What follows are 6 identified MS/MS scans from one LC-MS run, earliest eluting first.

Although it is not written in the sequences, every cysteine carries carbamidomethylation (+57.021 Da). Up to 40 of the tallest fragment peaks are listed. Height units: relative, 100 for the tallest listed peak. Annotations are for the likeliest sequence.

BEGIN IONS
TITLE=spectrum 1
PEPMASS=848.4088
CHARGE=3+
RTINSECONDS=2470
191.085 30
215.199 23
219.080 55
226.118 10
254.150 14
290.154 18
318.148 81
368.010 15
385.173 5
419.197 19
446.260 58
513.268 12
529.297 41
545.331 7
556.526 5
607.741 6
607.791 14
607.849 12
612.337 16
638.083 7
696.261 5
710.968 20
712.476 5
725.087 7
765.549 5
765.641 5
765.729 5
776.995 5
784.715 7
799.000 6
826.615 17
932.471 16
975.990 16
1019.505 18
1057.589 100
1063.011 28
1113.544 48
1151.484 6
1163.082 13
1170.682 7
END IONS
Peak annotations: y4 446.260, y5 545.331, y10 1057.589, y10^2 529.297, y11 1170.682, y20^2 932.471, y21^2 975.990, y22^2 1019.505, y23^2 1063.011, y24^2 1113.544, y25^2 1163.082, b2 219.080, b3 318.148, b4 419.197, b3-64 254.150, a2 191.085, a3 290.154, int(PSAE) 385.173, int(PSAEK) 513.268, int(PSAEKV) 612.337
Top hit: M(ox)AVTSSSGGSSGSSSSIPSAEKVPTTK
Posterior probability: 0.90
Not ruled out: n/a
PTMs: oxidation on M1; Chemical formula: C102H175N29O44S; Theoretical neutral mass: 2542.2068 Da; Mass error: -0.9 ppm; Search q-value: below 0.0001; Order not shown by the fragments: M1-A2, G8-S16, P18-K22, P24-K27

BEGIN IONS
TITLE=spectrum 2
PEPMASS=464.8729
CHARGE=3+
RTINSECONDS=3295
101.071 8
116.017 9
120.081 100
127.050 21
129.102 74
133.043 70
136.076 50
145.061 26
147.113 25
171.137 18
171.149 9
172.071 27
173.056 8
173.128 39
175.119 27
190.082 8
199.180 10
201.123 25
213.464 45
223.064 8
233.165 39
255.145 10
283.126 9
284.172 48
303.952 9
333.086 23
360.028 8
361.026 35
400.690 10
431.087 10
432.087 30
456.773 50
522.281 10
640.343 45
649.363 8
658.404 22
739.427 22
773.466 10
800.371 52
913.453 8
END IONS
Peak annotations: y1 147.113, y2 284.172, y6 640.343, y7 800.371, y7^2 400.690, y8 913.453, b2 173.056, b3 333.086, y1-18 129.102, a2 145.061, imm(F) 120.081, imm(C(cam)) 133.043
Top hit: DGCFICGALDHK
Posterior probability: 0.99
Not ruled out: n/a
PTMs: only the fixed ones; Chemical formula: C58H89N17O19S2; Theoretical neutral mass: 1391.5962 Da; Mass error: +0.5 ppm; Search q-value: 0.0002; Order not shown by the fragments: D1-G2, G7-D10

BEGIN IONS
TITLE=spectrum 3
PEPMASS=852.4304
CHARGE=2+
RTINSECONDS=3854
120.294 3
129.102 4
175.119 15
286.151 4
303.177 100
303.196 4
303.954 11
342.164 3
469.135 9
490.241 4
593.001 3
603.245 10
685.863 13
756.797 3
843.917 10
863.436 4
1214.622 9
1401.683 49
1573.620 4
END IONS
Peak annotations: y1 175.119, y2 303.177, y10 1214.622, y11^2 685.863, b4 490.241, b12 1401.683, y2-17 286.151, prec-17^2 843.917
Top hit: AFDRPICEALLDQR
Posterior probability: 0.90
Not ruled out: n/a
PTMs: only the fixed ones; Chemical formula: C73H118N22O23S; Theoretical neutral mass: 1702.8461 Da; Mass error: +0.1 ppm; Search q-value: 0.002; Order not shown by the fragments: A1-D3, P5-D12

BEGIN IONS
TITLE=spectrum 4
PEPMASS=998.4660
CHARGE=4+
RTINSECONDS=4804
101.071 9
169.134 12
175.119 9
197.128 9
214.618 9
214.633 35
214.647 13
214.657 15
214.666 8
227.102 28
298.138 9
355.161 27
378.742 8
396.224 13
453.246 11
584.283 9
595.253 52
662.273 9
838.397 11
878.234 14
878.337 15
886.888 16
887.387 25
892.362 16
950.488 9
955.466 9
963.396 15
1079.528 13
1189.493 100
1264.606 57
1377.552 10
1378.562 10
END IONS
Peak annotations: y1 175.119, y5 662.273, y7 892.362, y8 963.396, y10 1189.493, y10^2 595.253, y12 1377.552, y16^2 886.888, b2 197.128, b9 950.488, b10 1079.528, b12 1264.606, a2 169.134, int(EP) 227.102, int(PAE) 298.138, int(QPE) 355.161, int(PVAQ) 396.224, int(PVAQG) 453.246, int(PVAQGM) 584.283, imm(Q) 101.071, y16^2 isotope 887.387, y12 isotope 1378.562
Top hit: VPAEPLDDLEGQPEQTGTLEVPVAQGMPEATEQDEDR
Posterior probability: 0.90
Not ruled out: n/a
PTMs: none; Chemical formula: C167H264N44O67S; Theoretical neutral mass: 3989.8324 Da; Mass error: +0.6 ppm; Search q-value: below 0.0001; Order not shown by the fragments: V1-P2, A3-L9, G11-Q12, P13-V21, P22-Q25, G26-M27, P28-E29, T31-E32, Q33-D36

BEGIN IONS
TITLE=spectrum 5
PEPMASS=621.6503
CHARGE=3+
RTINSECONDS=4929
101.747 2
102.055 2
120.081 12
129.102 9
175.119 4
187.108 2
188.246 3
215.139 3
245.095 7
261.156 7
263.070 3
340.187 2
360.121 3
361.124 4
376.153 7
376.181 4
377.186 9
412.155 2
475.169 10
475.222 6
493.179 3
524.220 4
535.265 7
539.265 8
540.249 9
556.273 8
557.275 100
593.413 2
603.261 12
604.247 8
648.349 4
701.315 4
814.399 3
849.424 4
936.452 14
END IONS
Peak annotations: y1 175.119, y4 535.265, y5 648.349, y7 849.424, y8 936.452, b3 376.153, b4 475.222, b6 701.315, b7 814.399, imm(E) 102.055
Top hit: IDM(ox)VPELLSSNLCSLR
Posterior probability: 0.99
Not ruled out: n/a
PTMs: oxidation on M3; Chemical formula: C78H135N21O27S2; Theoretical neutral mass: 1861.9278 Da; Mass error: +0.7 ppm; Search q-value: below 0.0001; Order not shown by the fragments: I1-M3, P5-E6, S10-N11, C13-L15

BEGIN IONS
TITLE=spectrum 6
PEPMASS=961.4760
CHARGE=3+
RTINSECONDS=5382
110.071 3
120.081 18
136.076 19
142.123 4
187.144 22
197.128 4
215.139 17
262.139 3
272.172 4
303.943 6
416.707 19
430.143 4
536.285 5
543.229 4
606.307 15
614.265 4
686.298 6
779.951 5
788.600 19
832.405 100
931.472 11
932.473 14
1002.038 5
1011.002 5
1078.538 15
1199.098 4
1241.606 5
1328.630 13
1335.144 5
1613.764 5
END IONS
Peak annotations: y2 262.139, y6 606.307, y8 832.405, y8^2 416.707, y9 931.472, y10 1078.538, y11 1241.606, y12 1328.630, y15 1613.764, y17^2 932.473, b2 215.139, b2-18 197.128, a2 187.144, imm(H) 110.071, imm(F) 120.081, imm(Y) 136.076
Top hit: LTDGTFEVGVHIADVSYFVPEGSSLDK
Posterior probability: 0.90
Not ruled out: n/a
PTMs: none; Chemical formula: C130H196N30O44; Theoretical neutral mass: 2881.4022 Da; Mass error: +1.4 ppm; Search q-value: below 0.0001; Order not shown by the fragments: L1-T2, D3-V10, H11-I12, A13-V15, P20-E21, G22-L25, D26-K27

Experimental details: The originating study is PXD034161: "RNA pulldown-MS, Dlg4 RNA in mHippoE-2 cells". Sample: Mus musculus. The sample: strain: mHippoE-2; material: hippocampal cell line lysate; extract: RNA pulldown, streptavidin-agarose, biotin elution. Digestion was done with trypsin. Data acquired on Q Exactive HF.